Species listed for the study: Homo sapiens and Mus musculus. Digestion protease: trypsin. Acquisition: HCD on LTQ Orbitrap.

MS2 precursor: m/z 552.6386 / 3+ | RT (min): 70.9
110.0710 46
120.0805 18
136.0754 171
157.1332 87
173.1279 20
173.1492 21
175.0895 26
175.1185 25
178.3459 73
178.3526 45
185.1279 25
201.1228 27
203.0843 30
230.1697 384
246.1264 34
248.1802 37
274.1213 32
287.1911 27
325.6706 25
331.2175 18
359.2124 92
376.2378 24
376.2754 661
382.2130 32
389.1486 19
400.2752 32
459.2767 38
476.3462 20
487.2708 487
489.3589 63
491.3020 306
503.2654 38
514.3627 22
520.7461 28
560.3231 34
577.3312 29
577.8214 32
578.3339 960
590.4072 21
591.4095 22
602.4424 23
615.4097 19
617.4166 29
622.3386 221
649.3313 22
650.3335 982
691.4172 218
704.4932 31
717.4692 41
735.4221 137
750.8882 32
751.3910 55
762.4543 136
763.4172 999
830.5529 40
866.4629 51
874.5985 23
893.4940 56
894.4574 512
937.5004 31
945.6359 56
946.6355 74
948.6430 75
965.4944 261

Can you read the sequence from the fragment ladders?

Precursor m/z 552.6386, charge 3+, neutral mass 1654.894 Da.

y ladder, starting at 19.018 for water plus a proton, read from the C-terminus:
y1 376.2754: +357.2576 = K(+229.16)
y2 491.3020: +115.0266 = D
y3 578.3339: +87.0319 = S
y4 691.4172: +113.0833 = L/I
y5 762.4543: +71.0371 = A
y6 893.4940: +131.0397 = M
From the last y ion up to MH+: 762.41 = a gap, not read here

b ladder from the N-terminus, baseline proton = 1.007:
b1 359.2124: +358.2051 = E with the terminal +229.16
b2 487.2708: +128.0584 = Q
b3 650.3335: +163.0627 = Y
b4 763.4172: +113.0837 = L/I
b5 894.4574: +131.0402 = M
b6 965.4944: +71.0370 = A

Spectrum assigned to [+229.1629]-EQYLMAISDK[+229.1629] (calc. 1654.901 Da). The masses do not tell L from I, so that choice is not read from the ladders.

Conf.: near certain
Explained peaks: y1 at 376.2754, y2 at 491.3020, y3 at 578.3339, y4 at 691.4172, y5 at 762.4543, y6 at 893.4940, b1 at 359.2124, b2 at 487.2708, b3 at 650.3335, b4 at 763.4172, b5 at 894.4574, b6 at 965.4944, y3-H2O at 560.3231, a1 at 331.2175, a2 at 459.2767, a3 at 622.3386, a4 at 735.4221, a5 at 866.4629, a6 at 937.5004, int. AI-CO at 157.1332, int. IS-CO at 173.1279, int. MA-CO at 175.0895, int. AI at 185.1279, int. IS at 201.1228, int. MA at 203.0843, imm Y at 136.0754, cleaved tag at 230.1697